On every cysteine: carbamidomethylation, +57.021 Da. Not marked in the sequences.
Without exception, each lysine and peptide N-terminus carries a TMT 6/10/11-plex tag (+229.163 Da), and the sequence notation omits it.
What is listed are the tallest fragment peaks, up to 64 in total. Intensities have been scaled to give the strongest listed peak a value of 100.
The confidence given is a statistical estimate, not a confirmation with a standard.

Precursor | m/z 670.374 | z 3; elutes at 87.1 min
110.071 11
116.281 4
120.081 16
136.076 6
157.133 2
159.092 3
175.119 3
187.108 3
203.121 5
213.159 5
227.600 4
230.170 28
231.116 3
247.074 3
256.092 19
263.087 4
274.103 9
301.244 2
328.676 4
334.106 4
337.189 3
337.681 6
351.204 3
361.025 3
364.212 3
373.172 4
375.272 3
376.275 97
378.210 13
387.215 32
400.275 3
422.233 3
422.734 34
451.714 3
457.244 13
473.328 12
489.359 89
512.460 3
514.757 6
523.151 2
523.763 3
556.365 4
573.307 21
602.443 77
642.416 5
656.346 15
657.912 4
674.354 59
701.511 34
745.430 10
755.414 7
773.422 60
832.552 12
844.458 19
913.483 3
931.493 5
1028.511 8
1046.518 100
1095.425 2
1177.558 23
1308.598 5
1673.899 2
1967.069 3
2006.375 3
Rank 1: DLDTVASDMMVLLK
Certainty: 99%
PTMs: only the fixed ones; Elemental formula: C82[13C]8H155N17[15N]2O27S2; Calculated mass: 2008.0990 Da; Bond coverage: 11 of 13; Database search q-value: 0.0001; Source protein: Retinoid-inducible serine carboxypeptidase (Scpep1, Q920A5); Residues: 134-147; Observed mass: 2008.100 Da
Ion assignments:
110.071 11 ?
116.281 4 ?
120.081 16 ?
136.076 6 ?
157.133 2 ?
159.092 3 ?
175.119 3 ?
187.108 3 ?
203.121 5 internal MV-CO
213.159 5 internal VL
227.600 4 ?
230.170 28 whole tag
231.116 3 internal MV
247.074 3 internal DM
256.092 19 internal ASD-H2O
263.087 4 internal MM
274.103 9 internal ASD
301.244 2 ?
328.676 4 ?
334.106 4 internal SDM
337.189 3 ?
337.681 6 ?
351.204 3 ?
361.025 3 ?
364.212 3 ?
373.172 4 internal VASD
375.272 3 ?
376.275 97 y1
378.210 13 ?
387.215 32 ?
400.275 3 ?
422.233 3 ?
422.734 34 ?
451.714 3 ?
457.244 13 ?
473.328 12 ?
489.359 89 y2
512.460 3 ?
514.757 6 ?
523.151 2 ?
523.763 3 ?
556.365 4 ?
573.307 21 b3
602.443 77 y3
642.416 5 ?
656.346 15 b4-H2O
657.912 4 ?
674.354 59 b4
701.511 34 y4
745.430 10 a5
755.414 7 b5-H2O
773.422 60 b5
832.552 12 y5
844.458 19 b6
913.483 3 b7-H2O
931.493 5 b7
1028.511 8 b8-H2O
1046.518 100 b8
1095.425 2 ?
1177.558 23 b9
1308.598 5 b10
1673.899 2 ?
1967.069 3 ?
2006.375 3 ?

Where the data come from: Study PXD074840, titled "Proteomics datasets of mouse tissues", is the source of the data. Organism: Mus musculus. Tissue-resolved proteome and N-glycoproteome atlas of adult male and female C57BL/6N mice across many tissues. Each tissue was analysed as a TMT 11-plex set of five males and five females plus a pooled reference. Conditions of this sample: strain: C57BL/6N; sex: male and female mixed in TMT set. Enzymatic digestion was performed using trypsin. Fragment spectra were generated by HCD and measured on Orbitrap Exploris 240.